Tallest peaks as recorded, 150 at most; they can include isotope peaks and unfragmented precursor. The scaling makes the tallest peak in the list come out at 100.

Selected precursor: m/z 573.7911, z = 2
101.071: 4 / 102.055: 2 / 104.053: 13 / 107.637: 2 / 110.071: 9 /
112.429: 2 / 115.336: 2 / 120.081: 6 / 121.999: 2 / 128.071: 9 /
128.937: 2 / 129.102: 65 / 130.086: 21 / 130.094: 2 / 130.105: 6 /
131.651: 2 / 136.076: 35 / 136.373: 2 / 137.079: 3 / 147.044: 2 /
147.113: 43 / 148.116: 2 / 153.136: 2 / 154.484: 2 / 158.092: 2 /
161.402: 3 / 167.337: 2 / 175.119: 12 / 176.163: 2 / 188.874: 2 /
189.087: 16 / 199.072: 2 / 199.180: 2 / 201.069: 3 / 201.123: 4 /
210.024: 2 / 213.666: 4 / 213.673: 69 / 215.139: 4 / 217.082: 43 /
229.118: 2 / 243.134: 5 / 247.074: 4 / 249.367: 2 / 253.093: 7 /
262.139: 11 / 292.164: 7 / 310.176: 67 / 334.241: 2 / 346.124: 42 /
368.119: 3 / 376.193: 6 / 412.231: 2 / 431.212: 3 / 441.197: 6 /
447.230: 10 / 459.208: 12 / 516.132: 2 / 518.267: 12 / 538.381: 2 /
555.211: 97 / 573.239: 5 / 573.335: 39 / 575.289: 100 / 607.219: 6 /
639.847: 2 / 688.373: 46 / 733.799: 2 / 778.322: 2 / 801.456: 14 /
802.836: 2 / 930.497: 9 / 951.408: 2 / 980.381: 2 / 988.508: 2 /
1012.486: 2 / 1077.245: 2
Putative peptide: SEELLGAASNR
Assignment confidence: 99%
Competing matches: -
Molecular formula: C46H79N15O19; Monoisotopic mass: 1145.5677 Da; Precursor error: -0.0 ppm; Cleavages seen: 7 of 10; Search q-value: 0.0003; From protein: DNA-directed RNA polymerase subunit omega (rpoZ, P74352); Organism: Synechocystis sp.; Neutral mass: 1145.568 Da; Stretches of unproven order: S1-E2, L5-G6, S9-N10
Labelled peaks: 175.12 y1 +R, 376.19 y3 +SN, 447.23 y4 +A, 518.27 y5 +A, 688.37 y7 +LG, 801.46 y8 +L, 930.50 y9 +E, 217.08 b2 +SE, 346.12 b3 +E, 459.21 b4 +L, 158.09 y1-NH3, 199.07 b2-H2O, 441.20 b4-H2O, 189.09 a2, 431.21 a4, 102.06 Imm-E

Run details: Sample source (organism): Synechocystis sp. PCC 6803. High-density culture, rhamnose induction 24 h, bead lysis, DDM solubilisation, anti-FLAG M2 co-IP, FLAG peptide elution; Lys-C/trypsin digestion, StageTip cleanup; EASY-nLC 1200 C18 36 min gradient, Q Exactive HF DDA top7 HCD. Sample details: strain: PCC 6803 wild type; material: cells; genotype: wild type carrying rhamnose-inducible FLAG-tagged protein plasmid; medium: CD medium, high-density cultivation; time: 24 h after rhamnose induction; extract: anti-FLAG co-immunoprecipitation eluate. Digested with trypsin. The peptides were measured on Q Exactive HF. Multiply charged fragments may be listed at their singly charged m/z, since the data were charge-deconvoluted.